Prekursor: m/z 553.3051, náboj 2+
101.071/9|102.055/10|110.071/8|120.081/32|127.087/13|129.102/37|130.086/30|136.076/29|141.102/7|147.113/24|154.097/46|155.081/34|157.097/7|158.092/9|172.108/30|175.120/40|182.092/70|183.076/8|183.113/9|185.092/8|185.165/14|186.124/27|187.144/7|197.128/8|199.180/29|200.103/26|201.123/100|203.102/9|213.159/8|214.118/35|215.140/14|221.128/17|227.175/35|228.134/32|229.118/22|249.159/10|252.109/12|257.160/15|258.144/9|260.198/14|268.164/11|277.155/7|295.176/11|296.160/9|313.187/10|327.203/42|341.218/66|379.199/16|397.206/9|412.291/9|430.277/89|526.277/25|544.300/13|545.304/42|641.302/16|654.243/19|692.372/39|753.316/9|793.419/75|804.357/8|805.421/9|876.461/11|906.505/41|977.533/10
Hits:
1. QAITFDGVVR [0.99]
Theoretical neutral mass: 1104.5928 Da; Error: +2.6 ppm; Explained intensity: 39%; Bond coverage: 7 of 9; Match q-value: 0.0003; Source protein: NAD-dependent epimerase/dehydratase domain-containing protein (PTTT1_LOCUS32339, A0A8J9S9U8); Protein positions: 245-254; Order not fixed by the main ion series: G7-V9
Peak labels: 101.071 [a1], 120.081 [Imm-F], 158.092 [y1-NH3], 172.108 [a2], 175.120 [y1], 182.092 [b2-H2O], 183.076 [b2-NH3], 200.103 [b2], 257.160 [y2-NH3], 295.176 [b3-H2O], 296.160 [b3-NH3], 313.187 [b3], 397.206 [b4-NH3], 430.277 [y4], 544.300 [parent-H2O^2+], 545.304 [y5], 692.372 [y6], 793.419 [y7], 906.505 [y8], 977.533 [y9]

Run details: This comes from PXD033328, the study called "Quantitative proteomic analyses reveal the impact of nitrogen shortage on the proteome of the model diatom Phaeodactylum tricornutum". The sample analysed here came from Phaeodactylum tricornutum. Sample conditions: strain: Pt1 CCMP2561; material: cells; time: 7 days. Proteins were cut into peptides with trypsin. Acquisition details: instrument Q Exactive HF, fragmentation HCD.